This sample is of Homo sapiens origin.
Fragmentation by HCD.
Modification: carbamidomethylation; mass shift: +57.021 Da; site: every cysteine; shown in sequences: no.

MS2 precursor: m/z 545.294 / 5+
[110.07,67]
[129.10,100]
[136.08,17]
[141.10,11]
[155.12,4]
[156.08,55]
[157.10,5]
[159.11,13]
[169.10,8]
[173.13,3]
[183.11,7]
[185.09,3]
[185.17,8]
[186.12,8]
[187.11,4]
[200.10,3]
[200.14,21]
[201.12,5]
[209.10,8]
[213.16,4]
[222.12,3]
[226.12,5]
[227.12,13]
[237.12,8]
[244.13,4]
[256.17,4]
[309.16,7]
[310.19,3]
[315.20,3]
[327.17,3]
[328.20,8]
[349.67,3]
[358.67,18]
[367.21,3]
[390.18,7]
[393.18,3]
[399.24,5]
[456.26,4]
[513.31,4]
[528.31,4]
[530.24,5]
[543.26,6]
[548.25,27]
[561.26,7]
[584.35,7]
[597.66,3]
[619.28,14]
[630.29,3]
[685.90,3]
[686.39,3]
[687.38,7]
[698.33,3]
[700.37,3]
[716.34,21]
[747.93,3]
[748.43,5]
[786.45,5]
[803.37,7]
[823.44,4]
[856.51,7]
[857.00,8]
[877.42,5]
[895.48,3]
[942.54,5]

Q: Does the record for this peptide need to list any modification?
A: None to report.

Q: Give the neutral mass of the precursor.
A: Neutral mass = 5 × (m/z − 1.00728) = 2721.434 Da.

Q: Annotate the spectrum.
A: VG-CO internal 129.10, H immonium 110.07, y1 156.08, y5 548.25, b2 200.14, y7 716.34, y7(2+) 358.67, Y immonium 136.08, y6 619.28, SV-CO internal 159.11, y2 227.12, PA-CO internal 141.10, GK internal 186.12, y2-H2O 209.10, PA internal 169.10, b3 328.20, b2-NH3 183.11, b6 584.35, y8 803.37, y3 390.18, y11-H2O(2+) 561.26, y5-H2O 530.24, VT internal 201.12, VG internal 157.10, PAG internal 226.12, b4 399.24, VGV internal 256.17, SV internal 187.11, SVG internal 244.13, b5 456.26, b11(2+) 513.31, y7-H2O 698.33, ASPA internal 327.17, y8-H2O(2+) 393.18, SP internal 185.09, y7-H2O(2+) 349.67, KSV internal 315.20, QA internal 200.10, b3-H2O 310.19, VT-CO internal 173.13

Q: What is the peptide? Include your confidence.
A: AKQAGKSVGVVTTTRVQHASPAGTYAH
Probability: 0.99
Other contenders: nothing close

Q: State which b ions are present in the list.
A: b2, b3, b4, b5, b6 and b11.

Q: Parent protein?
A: Intestinal-type alkaline phosphatase (ALPI, P09923), residues 155 to 181.